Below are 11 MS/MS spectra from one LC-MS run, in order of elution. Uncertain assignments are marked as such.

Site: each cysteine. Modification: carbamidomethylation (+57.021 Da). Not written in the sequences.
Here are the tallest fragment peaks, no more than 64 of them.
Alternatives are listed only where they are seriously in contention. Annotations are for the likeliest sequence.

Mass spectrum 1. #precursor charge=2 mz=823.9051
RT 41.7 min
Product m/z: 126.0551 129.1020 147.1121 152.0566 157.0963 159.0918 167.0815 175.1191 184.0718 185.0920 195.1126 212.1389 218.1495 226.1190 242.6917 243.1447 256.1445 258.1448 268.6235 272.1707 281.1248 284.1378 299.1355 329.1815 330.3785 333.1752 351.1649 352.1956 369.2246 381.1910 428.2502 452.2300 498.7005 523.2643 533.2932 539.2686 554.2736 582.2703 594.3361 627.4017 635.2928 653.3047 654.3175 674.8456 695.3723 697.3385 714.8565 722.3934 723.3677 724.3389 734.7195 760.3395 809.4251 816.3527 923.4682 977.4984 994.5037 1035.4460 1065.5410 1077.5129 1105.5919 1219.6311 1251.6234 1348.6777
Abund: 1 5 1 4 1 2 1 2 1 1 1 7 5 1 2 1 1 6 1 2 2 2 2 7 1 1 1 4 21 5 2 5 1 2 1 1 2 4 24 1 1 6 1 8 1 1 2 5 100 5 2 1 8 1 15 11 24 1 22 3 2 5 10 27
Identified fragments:
175.1191,y1
272.1707,y2
369.2246,y3
594.3361,y5
722.3934,y6
809.4251,y7
923.4682,y8
994.5037,y9
1065.5410,y10
1251.6234,y11
1348.6777,y12
674.8456,y12++
723.3677,y13++
299.1355,b4
582.2703,b6
653.3047,b7
724.3389,b8
352.1956,y3-NH3
714.8565,y13-NH3++
184.0718,b3-H2O
281.1248,b4-H2O
635.2928,b7-H2O
554.2736,a6
157.0963,internal SP-CO
167.0815,internal SP-H2O
185.0920,internal SP
195.1126,internal PP
226.1190,internal QP
256.1445,internal PW-CO
284.1378,internal PW
381.1910,internal PPW
452.2300,internal PPWA
523.2643,internal PPWAA
159.0918,immonium W
Best candidate: GGSPPWAANSQPQPPR
Match probability: 0.99
Source protein: Myosin light chain kinase, smooth muscle (MYLK, Q15746); Measured neutral mass: 1645.796 Da

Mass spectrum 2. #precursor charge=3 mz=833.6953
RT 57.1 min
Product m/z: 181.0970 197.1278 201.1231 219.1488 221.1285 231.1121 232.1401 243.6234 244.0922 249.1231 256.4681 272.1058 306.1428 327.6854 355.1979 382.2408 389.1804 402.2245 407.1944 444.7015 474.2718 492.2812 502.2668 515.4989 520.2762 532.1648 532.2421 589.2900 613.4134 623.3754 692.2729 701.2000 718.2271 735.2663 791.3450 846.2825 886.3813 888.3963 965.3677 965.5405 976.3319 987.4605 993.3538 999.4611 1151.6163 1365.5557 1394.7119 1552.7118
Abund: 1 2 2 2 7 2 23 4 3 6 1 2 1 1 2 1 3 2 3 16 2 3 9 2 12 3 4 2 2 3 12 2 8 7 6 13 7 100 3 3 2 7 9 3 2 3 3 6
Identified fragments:
232.1401,y2
532.2421,y5
692.2729,y6
791.3450,y7
888.3963,y8
444.7015,y8++
987.4605,y9
249.1231,b2
407.1944,b4
520.2762,b5
1365.5557,b12
231.1121,b2-H2O
389.1804,b4-H2O
502.2668,b5-H2O
221.1285,a2
492.2812,a5
197.1278,internal VP
244.0922,internal DQ
306.1428,internal FTG
532.1648,internal PCNC
718.2271,internal PCNCAD
Best candidate: TFTGLPCNCADQFVPVCGQN[Deamidated]GR
Match probability: 0.85
Runners-up: anything else - 0.15
Source protein: Reversion-inducing cysteine-rich protein with Kazal motifs (RECK, O95980); Measured neutral mass: 2498.064 Da

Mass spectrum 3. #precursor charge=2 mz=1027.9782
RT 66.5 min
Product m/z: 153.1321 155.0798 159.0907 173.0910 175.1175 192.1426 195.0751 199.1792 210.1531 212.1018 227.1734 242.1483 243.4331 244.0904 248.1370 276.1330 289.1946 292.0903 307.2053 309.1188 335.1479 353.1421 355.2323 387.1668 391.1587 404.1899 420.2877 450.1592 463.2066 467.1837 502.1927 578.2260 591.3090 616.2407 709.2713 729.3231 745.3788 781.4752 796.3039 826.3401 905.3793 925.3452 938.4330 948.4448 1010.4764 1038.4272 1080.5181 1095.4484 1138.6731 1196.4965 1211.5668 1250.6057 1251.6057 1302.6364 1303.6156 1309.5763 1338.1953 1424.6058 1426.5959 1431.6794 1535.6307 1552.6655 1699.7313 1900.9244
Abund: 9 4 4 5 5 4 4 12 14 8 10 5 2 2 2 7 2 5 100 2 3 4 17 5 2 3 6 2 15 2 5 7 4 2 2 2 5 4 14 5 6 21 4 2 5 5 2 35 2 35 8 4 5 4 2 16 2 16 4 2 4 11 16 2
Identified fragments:
175.1175,y1
335.1479,y2
463.2066,y3
578.2260,y4
709.2713,y5
796.3039,y6
925.3452,y7
1038.4272,y8
1095.4484,y9
1196.4965,y10
1309.5763,y11
1424.6058,y12
1552.6655,y13
1699.7313,y14
227.1734,b2
355.2323,b3
745.3788,b6
1535.6307,y13-NH3
199.1792,a2
242.1483,internal LQ
244.0904,internal QD
248.1370,internal QF-CO
276.1330,internal QF
391.1587,internal FQD
404.1899,internal QFQ
Best candidate: LLQFQDLTGIESMDQCR with an M+1 precursor
Match probability: 0.90
Source protein: FAS-associated factor 2 (FAF2, Q96CS3); Measured neutral mass: 2053.942 Da (M+1 peak)

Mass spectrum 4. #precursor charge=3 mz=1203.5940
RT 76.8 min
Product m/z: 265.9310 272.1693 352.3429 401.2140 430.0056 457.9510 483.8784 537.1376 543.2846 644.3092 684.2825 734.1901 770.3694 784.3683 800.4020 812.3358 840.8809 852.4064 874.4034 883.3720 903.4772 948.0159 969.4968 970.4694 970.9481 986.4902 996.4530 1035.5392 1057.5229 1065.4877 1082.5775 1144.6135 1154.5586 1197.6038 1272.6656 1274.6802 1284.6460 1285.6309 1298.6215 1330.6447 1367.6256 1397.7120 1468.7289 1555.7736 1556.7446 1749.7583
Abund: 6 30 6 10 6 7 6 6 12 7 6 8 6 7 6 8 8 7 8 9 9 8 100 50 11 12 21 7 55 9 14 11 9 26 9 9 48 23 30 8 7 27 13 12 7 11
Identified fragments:
272.1693,y2
401.2140,y3
543.2846,y5
969.4968,y9
1082.5775,y10
1197.6038,y11
1284.6460,y12
1397.7120,y13
1555.7736,y15
986.4902,b11
1057.5229,b12
1154.5586,b13
1298.6215,b15
1367.6256,y27-NH3++
Best candidate: FLLGPSGGAGEAPGSPDTEQALSALSDLPESLAAEPR with an M+1 precursor
Match probability: 0.65
Runners-up: FLLGPSGGAGEAPGSPDTEQ[Deamidated]ALSALSDLPESLAAEPR - 0.25
Either deamidation, or the instrument picked a heavier isotope.
Source protein: Formin-2 (FMN2, Q9NZ56); Measured neutral mass: 3607.760 Da (M+1 peak)

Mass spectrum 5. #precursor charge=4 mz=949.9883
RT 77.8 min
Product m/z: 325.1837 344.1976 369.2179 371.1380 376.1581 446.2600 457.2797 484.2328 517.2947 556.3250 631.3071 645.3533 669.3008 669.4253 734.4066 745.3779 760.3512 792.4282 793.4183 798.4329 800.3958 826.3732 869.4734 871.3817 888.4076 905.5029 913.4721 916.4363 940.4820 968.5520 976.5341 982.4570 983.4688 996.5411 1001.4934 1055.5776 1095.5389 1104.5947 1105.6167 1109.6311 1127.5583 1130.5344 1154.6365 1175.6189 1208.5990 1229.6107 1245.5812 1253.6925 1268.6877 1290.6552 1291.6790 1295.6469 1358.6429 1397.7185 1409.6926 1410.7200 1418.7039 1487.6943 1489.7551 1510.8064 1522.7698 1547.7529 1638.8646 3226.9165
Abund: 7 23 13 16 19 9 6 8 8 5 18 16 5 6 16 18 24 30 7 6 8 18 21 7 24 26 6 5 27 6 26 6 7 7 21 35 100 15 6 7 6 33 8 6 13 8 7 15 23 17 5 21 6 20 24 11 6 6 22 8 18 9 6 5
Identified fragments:
446.2600,y4
517.2947,y5
645.3533,y6
792.4282,y7
905.5029,y8
976.5341,y9
1104.5947,y10
1175.6189,y11
1290.6552,y12
1418.7039,y13
1547.7529,y14
1130.5344,y21++
344.1976,b3
669.4253,b6
1253.6925,b11
Best candidate: MLVVLLQANRDPDAGIDEAQVEQDAQALFQAGELK with an M+1 precursor
Match probability: 0.90
Source protein: Annexin A5 (ANXA5, P08758); Measured neutral mass: 3795.924 Da (M+1 peak)

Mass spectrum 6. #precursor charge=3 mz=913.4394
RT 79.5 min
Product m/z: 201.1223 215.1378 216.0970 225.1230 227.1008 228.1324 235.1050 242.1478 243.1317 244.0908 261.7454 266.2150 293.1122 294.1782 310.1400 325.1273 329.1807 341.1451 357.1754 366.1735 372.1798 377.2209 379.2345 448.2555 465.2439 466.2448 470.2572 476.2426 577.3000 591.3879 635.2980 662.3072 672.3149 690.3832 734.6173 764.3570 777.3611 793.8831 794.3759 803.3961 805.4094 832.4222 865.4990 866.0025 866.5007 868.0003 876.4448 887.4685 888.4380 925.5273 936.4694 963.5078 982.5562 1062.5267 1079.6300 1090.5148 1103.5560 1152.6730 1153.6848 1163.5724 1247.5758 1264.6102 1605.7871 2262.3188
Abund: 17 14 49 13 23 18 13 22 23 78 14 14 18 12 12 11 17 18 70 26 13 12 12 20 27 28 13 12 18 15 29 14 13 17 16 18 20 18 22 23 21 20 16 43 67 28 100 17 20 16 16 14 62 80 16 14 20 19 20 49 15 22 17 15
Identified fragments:
377.2209,y3
448.2555,y4
577.3000,y5
690.3832,y6
805.4094,y7
876.4448,y8
1062.5267,y9
1163.5724,y10
1264.6102,y11
244.0908,b2
357.1754,b3
832.4222,b7
793.8831,y14-H2O++
794.3759,y14-NH3++
216.0970,a2
329.1807,a3
215.1378,internal EI-CO
225.1230,internal EI-H2O
227.1008,internal PE
235.1050,internal SF
242.1478,internal IQ
243.1317,internal EI
341.1451,internal PEN
Best candidate: NEIQSFLVSDPENTTWADIEAMVK with an M+1 precursor
Match probability: 0.90
Source protein: Next to BRCA1 gene 1 protein (NBR1, Q14596); Measured neutral mass: 2737.296 Da (M+1 peak)

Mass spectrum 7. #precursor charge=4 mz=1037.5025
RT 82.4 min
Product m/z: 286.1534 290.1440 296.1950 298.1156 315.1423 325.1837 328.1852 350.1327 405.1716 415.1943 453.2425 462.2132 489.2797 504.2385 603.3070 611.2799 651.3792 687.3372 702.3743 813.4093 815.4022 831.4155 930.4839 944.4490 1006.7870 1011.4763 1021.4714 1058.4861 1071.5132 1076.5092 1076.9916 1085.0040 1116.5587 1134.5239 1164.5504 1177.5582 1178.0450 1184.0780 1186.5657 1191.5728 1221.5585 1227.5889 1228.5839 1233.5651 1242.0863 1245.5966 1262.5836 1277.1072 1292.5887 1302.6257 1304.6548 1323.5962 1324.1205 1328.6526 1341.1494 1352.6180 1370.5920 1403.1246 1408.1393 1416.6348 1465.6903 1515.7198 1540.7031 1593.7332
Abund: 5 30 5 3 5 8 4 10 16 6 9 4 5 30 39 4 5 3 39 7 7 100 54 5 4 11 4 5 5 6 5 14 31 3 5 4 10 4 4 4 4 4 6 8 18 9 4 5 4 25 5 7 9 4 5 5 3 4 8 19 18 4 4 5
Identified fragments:
290.1440,y2
405.1716,y3
504.2385,y4
603.3070,y5
702.3743,y6
831.4155,y7
930.4839,y8
1116.5587,y9
1245.5966,y10
1302.6257,y11
1465.6903,y12
1593.7332,y13
296.1950,b3
651.3792,b6
1184.0780,b20++
1277.1072,b21++
1341.1494,b22++
1515.7198,b25++
813.4093,y7-H2O
1227.5889,y10-H2O
1228.5839,y10-NH3
286.1534,internal WV
315.1423,internal WQ
325.1837,internal PLN
328.1852,internal VEV
350.1327,internal YGE
415.1943,internal EWV
453.2425,internal PLNQ
462.2132,internal QFW
Best candidate: VVPLNQSFQENYAGIFHFQFWQYGEWVEVVVDDR with an M+1 precursor
Match probability: 0.90
Source protein: Calpain-2 catalytic subunit (CAPN2, P17655); Measured neutral mass: 4145.981 Da (M+1 peak)

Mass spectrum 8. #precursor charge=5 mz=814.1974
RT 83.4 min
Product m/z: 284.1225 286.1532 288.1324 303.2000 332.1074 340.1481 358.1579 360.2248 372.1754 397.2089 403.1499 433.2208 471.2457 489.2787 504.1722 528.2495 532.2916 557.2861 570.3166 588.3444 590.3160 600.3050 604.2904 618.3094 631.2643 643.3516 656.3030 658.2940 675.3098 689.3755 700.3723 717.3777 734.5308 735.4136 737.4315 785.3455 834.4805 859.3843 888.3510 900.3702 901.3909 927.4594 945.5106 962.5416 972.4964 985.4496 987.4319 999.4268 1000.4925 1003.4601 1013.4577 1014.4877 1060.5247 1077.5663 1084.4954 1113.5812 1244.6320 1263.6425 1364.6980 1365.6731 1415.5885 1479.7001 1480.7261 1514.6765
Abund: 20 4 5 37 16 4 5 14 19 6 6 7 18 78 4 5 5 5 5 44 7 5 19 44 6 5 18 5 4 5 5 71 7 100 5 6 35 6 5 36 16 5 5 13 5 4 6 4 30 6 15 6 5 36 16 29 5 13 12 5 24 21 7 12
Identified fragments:
303.2000,y3
489.2787,y4
588.3444,y5
735.4136,y6
834.4805,y7
962.5416,y8
1077.5663,y9
1263.6425,y10
1364.6980,y11
1479.7001,y12
360.2248,b3
618.3094,b5
717.3777,b6
1000.4925,b9
1113.5812,b10
1244.6320,b11
945.5106,y8-NH3
1060.5247,y9-NH3
600.3050,b5-H2O
590.3160,a5
972.4964,a9
284.1225,internal PGE
286.1532,internal VW
288.1324,internal TW
332.1074,internal TDD
340.1481,internal EEV-H2O
358.1579,internal EEV
372.1754,internal IEE
397.2089,internal PGEL
433.2208,internal FVW
471.2457,internal VIEE
504.1722,internal MQED
528.2495,internal PGELM
532.2916,internal VFVW
656.3030,internal PGELMQ
Best candidate: FVIEEVPGELMQEDLATDDVMLLDTWDQVFVWVGK
Match probability: 0.90
Source protein: Gelsolin (GSN, P06396); Measured neutral mass: 4065.951 Da

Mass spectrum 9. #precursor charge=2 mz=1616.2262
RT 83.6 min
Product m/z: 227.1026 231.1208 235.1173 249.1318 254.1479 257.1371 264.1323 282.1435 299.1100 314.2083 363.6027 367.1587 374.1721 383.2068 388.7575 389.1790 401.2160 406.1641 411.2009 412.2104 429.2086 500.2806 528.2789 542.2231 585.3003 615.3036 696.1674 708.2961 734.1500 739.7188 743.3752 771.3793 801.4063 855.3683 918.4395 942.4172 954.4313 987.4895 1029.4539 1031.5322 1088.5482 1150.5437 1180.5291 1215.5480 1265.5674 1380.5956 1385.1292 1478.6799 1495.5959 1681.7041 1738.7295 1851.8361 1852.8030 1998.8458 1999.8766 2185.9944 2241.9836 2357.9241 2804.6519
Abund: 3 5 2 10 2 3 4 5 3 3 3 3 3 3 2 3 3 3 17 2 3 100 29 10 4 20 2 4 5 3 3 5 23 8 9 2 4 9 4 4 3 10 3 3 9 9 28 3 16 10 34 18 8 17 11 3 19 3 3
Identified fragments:
500.2806,y4
615.3036,y5
801.4063,y7
987.4895,y8
1150.5437,y9
1265.5674,y10
1380.5956,y11
1681.7041,y13
1738.7295,y14
1851.8361,y15
2241.9836,y18
1385.1292,y23++
542.2231,b5-NH3
1029.4539,b10-NH3
1215.5480,b11-NH3
227.1026,internal EP
264.1323,internal PPS-H2O
282.1435,internal PPS
374.1721,internal FEP
429.2086,internal PPSF
528.2789,internal PPSFV
585.3003,internal PPSFVG
Best candidate: QGFEPPSFVGWFLGWDDDYWSVDPLDR with an M+1 precursor
Match probability: 0.70
Runners-up: Q[Deamidated]GFEPPSFVGWFLGWDDDYWSVDPLDR - 0.20
Either deamidation, or the instrument picked a heavier isotope.
Source protein: Gelsolin (GSN, P06396); Measured neutral mass: 3230.438 Da (M+1 peak)

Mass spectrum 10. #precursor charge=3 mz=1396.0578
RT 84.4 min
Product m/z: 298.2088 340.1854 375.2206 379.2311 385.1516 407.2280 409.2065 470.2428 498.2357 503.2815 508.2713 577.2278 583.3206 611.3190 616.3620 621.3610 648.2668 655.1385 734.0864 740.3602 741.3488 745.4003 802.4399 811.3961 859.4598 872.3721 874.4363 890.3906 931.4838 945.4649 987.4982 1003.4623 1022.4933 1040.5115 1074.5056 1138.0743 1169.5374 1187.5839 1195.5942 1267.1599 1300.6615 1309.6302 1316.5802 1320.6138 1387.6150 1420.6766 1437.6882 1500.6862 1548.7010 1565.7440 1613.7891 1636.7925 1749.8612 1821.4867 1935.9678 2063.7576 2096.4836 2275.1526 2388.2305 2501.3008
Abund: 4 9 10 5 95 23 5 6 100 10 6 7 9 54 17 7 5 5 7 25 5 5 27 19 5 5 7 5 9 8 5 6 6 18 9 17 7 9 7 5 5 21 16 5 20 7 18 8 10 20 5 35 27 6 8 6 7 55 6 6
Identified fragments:
375.2206,y3
503.2815,y4
616.3620,y5
802.4399,y6
931.4838,y7
1195.5942,y9
1309.6302,y10
1437.6882,y11
1565.7440,y12
1636.7925,y13
1749.8612,y14
1935.9678,y16
2275.1526,y19
1138.0743,y19++
2388.2305,y20
2501.3008,y21
1420.6766,y11-NH3
1548.7010,y12-NH3
385.1516,b3-NH3
498.2357,b4-NH3
611.3190,b5-NH3
740.3602,b6-NH3
811.3961,b7-NH3
1040.5115,b9-NH3
298.2088,internal ALL
340.1854,internal LPE
Best candidate: QLCLIEAQTMEALLALLPELSVLAQQNYTEWLQDLK
Match probability: 0.90
Source protein: Ribosome-binding protein 1 (RRBP1, Q9P2E9); Measured neutral mass: 4185.152 Da

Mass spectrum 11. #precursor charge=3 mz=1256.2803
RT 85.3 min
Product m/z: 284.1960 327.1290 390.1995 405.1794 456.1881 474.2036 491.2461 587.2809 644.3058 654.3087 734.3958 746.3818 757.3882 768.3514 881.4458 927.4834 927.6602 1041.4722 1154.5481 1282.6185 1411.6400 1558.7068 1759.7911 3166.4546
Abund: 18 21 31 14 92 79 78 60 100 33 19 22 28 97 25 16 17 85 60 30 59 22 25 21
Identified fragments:
390.1995,y3
491.2461,y4
654.3087,y5
768.3514,y6
881.4458,y7
1041.4722,y8
1154.5481,y9
1282.6185,y10
1411.6400,y11
1558.7068,y12
1759.7911,y14
327.1290,b4-NH3
474.2036,b5-NH3
587.2809,b6-NH3
644.3058,b7-NH3
757.3882,b8-NH3
284.1960,internal LGI
405.1794,internal FEQ
Best candidate: QGASFLGILDIAGFEIFEVNSFEQLCINYTNEK
Match probability: 0.50
Runners-up: QGASFIGILDIAGFEIFDLNSFEQLCINYTNEK - 0.40
More than one peptide fits the precursor and some of the fragments.
Measured neutral mass: 3765.819 Da

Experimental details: The origin of the sample is Homo sapiens. The sample: run type: fraction series; material: primary fibroblasts, quiescent; genotype: mixed 1:1: Atg5 knockout and wild type with vector; method: SILAC 13C6 Arg/Lys heavy (wild type) vs light (Atg5-/-), high-pH fractionation, Q Exactive; silac mix: heavy wild type plus vector, light Atg5-/-; fraction: fraction 5. Protease: trypsin. The method of fragmentation was HCD.